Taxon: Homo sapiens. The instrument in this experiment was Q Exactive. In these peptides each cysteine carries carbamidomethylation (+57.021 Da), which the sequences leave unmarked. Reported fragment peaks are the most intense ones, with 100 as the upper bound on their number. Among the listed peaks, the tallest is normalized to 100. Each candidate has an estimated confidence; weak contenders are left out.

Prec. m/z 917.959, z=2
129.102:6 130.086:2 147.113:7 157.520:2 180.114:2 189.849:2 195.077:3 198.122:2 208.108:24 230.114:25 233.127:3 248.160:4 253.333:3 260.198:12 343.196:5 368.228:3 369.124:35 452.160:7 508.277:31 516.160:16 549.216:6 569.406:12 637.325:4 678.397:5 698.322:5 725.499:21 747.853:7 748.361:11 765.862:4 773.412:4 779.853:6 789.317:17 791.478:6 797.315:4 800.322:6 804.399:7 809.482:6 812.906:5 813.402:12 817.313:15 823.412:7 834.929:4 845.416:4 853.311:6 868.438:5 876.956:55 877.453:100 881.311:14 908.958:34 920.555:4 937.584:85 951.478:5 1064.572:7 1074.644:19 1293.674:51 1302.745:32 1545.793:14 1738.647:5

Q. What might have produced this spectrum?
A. QPCM[Oxidation]PMHPDRPLVIK
Reliability: very high, 99%

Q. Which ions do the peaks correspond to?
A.
* 147.113 = y1
* 260.198 = y2
* 569.406 = y5
* 725.499 = y6
* 937.584 = y8
* 1074.644 = y9
* 1302.745 = y11
* 129.102 = y1-H2O
* 130.086 = y1-NH3
* 920.555 = y8-NH3
* 1545.793 = y13-CH4SO
* 845.416 = y14-NH3^2
* 208.108 = b2-H2O
* 369.124 = b3-NH3
* 516.160 = b4-NH3
* 881.311 = b7-NH3
* 779.853 = b13-NH3^2
* 198.122 = a2
* 908.958 = precursor-H2O^2
* 678.397 = internal PDRPLV

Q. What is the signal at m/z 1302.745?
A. Identity of m/z 1302.745: y11 - the last 11 residues (PMHPDRPLVIK), charge 1+.

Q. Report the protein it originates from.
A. Signal transducer and activator of transcription 3 (STAT3, P40763), residues 326 to 340.

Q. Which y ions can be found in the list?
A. y1, y2, y5, y6, y8, y9 and y11.